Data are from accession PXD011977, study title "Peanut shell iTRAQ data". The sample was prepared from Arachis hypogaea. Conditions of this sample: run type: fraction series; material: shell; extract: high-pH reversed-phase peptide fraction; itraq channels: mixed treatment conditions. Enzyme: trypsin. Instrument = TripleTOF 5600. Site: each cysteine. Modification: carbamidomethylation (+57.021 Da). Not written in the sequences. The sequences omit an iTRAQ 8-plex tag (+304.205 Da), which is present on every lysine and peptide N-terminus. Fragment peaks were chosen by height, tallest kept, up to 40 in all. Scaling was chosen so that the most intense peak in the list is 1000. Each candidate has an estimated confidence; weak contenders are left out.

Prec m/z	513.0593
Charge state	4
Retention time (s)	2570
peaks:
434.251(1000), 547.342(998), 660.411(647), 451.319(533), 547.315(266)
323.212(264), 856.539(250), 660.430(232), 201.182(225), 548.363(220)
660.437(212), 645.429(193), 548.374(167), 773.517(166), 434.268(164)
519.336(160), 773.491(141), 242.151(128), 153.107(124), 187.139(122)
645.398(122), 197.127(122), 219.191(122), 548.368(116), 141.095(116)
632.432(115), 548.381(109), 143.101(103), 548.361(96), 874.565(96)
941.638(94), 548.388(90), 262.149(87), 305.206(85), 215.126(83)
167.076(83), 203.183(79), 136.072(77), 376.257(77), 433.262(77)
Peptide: ELLLTLQMSAPPK (almost certain)
Mods: only the fixed ones
Elemental formula: C79[13C]14H161N21[15N]2O25S
Calculated monoisotopic mass: 2048.2165 Da
Intensity explained: 53%
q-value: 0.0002
Stretches of unproven order: L6-A10
Assignments:
242.151: internal LQ
323.212: y3^2
434.251: b1
451.319: y1
519.336: a2
547.342: b2
548.374: y2
632.432: a3
645.429: y3
660.430: b3
773.517: b4
856.539: b5-H2O
874.565: b5